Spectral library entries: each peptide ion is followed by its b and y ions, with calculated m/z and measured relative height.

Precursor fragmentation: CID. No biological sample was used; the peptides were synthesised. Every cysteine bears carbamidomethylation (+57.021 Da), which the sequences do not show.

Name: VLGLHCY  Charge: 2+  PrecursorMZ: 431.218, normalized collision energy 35
{182.0812, 10} "y1"
{213.1598, 280} "b2"
{270.1812, 20} "b3"
{342.1118, 20} "y2"
{381.6838, 50} "y6(2+)"
{479.1707, 30} "y3"
{520.3242, 20} "b5"
{592.2548, 20} "y4"
{649.2762, 1000} "y5"
{680.3549, 20} "b6"
{762.3604, 70} "y6"

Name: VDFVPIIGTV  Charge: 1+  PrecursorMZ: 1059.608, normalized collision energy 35
{362.1711, 40} "b3"
{389.2395, 20} "y4"
{461.2395, 60} "b4"
{558.2922, 30} "b5"
{599.3763, 1000} "y6"
{671.3763, 240} "b6"
{698.4447, 50} "y7"
{784.4603, 580} "b7"
{841.4818, 170} "b8"
{845.5131, 30} "y8"
{942.5295, 360} "b9"

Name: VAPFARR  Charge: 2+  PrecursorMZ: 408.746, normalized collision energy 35
{171.1128, 20} "b2"
{175.1190, 80} "y1"
{323.6928, 1000} "y5(2+)"
{359.2114, 170} "y6(2+)"
{402.2572, 20} "y3"
{549.3256, 30} "y4"
{642.3722, 50} "b6"
{646.3784, 70} "y5"

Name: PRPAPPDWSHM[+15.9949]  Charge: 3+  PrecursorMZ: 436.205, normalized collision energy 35
{166.0532, 60} "y1"
{211.6292, 50} "b4(2+)"
{254.1611, 110} "b2"
{260.1555, 720} "b5(2+)"
{288.6154, 140} "y4(2+)"
{303.1122, 50} "y2"
{308.6819, 280} "b6(2+)"
{351.2139, 70} "b3"
{366.1954, 730} "b7(2+)"
{390.1442, 190} "y3"
{394.6552, 130} "y6(2+)"
{422.2510, 1000} "b4"
{443.1816, 120} "y7(2+)"
{459.2350, 150} "b8(2+)"
{478.7002, 30} "y8(2+)"
{502.7511, 30} "b9(2+)"
{519.3038, 100} "b5"
{527.2266, 70} "y9(2+)"
{571.2805, 110} "b10(2+)"
{576.2235, 370} "y4"
{605.2771, 20} "y10(2+)"
{691.2504, 280} "y5"
{731.3835, 110} "b7"
{788.3032, 480} "y6"